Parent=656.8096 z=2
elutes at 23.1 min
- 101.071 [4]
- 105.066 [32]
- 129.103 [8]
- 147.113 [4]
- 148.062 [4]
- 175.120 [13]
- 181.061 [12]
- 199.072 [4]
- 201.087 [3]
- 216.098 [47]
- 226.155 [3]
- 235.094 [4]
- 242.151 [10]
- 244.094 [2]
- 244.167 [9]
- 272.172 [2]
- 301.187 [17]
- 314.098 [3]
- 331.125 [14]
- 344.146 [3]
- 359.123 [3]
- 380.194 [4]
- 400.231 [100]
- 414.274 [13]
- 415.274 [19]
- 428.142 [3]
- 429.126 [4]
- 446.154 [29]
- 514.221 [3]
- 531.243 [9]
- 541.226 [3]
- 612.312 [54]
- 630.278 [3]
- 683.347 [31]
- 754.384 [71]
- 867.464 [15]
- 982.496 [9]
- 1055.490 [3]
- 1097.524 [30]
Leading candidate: SQDDIAAPDPQR, 99%
Formula: C53H85N17O22; Share of listed intensity explained: 73%; Source protein: Condensin subunit ScpB (Pden_1866, A1B369); Residues: 2-13; Species: Paracoccus denitrificans; Order taken from the database: S1-Q2, P8-D9, P10-Q11
Matched peaks: 175.120 -> y1 +R; 400.231 -> y3 +PQ; 612.312 -> y5 +PD; 683.347 -> y6 +A; 754.384 -> y7 +A; 867.464 -> y8 +I; 982.496 -> y9 +D; 1097.524 -> y10 +D; 216.098 -> b2 +SQ; 331.125 -> b3 +D; 446.154 -> b4 +D; 630.278 -> b6 +IA; 199.072 -> b2-NH3; 314.098 -> b3-NH3; 428.142 -> b4-H2O; 429.126 -> b4-NH3; 541.226 -> b5-H2O; 244.094 -> internal QD; 344.146 -> internal DDI; 101.071 -> immonium Q

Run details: Biological source: Paracoccus denitrificans PD1222. Experimental condition: strain: PD1222; material: cells; time: mid-exponential phase; extract: SDS lysate, tryptic peptides (SP3). enzyme=trypsin. The peptides were measured on Q Exactive.